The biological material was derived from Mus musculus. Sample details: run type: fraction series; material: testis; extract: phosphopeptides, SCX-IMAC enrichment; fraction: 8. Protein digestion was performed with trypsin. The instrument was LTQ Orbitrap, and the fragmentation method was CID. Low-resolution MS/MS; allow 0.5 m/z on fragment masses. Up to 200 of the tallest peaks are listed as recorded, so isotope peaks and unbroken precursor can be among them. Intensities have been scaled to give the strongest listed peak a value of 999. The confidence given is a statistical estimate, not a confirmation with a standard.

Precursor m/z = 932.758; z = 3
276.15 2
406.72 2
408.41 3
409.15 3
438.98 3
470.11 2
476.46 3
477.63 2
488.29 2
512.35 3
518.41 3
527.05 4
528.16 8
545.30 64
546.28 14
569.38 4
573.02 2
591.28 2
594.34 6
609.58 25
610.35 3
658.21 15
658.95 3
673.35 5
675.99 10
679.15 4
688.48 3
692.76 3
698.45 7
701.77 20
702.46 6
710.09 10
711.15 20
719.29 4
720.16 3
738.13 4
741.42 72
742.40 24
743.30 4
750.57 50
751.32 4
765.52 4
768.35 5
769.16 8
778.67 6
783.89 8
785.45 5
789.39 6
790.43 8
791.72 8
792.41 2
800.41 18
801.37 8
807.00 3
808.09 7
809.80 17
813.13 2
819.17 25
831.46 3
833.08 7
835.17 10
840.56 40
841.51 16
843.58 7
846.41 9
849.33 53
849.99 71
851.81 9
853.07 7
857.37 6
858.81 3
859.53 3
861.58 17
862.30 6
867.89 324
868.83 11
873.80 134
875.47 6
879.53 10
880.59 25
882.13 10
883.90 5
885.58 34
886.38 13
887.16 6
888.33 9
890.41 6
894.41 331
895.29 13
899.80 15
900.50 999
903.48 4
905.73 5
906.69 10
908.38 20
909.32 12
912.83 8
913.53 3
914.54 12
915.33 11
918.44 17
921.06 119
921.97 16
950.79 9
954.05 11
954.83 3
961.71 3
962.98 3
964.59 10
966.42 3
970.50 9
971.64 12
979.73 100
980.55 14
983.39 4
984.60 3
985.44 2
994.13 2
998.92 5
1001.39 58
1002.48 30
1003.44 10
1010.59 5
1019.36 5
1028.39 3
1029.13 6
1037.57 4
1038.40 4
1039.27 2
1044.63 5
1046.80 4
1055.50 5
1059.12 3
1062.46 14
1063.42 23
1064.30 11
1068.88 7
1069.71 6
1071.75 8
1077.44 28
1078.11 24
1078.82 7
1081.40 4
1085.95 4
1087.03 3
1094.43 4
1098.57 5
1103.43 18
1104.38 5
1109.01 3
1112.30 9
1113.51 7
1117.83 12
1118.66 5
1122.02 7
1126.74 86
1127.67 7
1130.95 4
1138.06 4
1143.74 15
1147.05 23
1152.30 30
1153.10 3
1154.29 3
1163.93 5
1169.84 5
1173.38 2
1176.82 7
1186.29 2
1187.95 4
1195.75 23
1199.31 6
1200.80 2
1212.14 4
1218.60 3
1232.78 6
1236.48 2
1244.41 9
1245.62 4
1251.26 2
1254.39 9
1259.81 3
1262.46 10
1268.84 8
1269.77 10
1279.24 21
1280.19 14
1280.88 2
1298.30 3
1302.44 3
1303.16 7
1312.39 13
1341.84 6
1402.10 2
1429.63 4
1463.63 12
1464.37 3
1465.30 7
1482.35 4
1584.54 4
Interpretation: TGTFSPQRGS[+79.9663]PTPSPRPGS[+79.9663]PVPGSER (confidence 0.55); else TGTFS[+79.9663]PQRGSPTPSPRPGS[+79.9663]PVPGSER (confidence 0.30); else TGTFSPQRGSPT[+79.9663]PSPRPGS[+79.9663]PVPGSER (confidence 0.05)
From protein: GAS2-like protein 1 (Gas2l1, Q8JZP9) | Protein positions: 288-313 | Measured neutral mass: 2795.252 Da
Fragment matches for the leading candidate: 545.30 y(5) | 546.28 y(5)+i | 750.57 y(14)^2 | 819.17 b(16)-H3PO4^2 | 849.33 y(16)^2 | 867.89 b(16)^2 | 900.50 precursor-H3PO4^3 | 979.73 b(19)-H3PO4^2 | 1001.39 b(10)-H3PO4 | 1002.48 b(10)-H3PO4+i | 1126.74 b(21)^2 | 1147.05 y(22)-H3PO4^2 | 1152.30 y(21)^2 | 1195.75 y(22)^2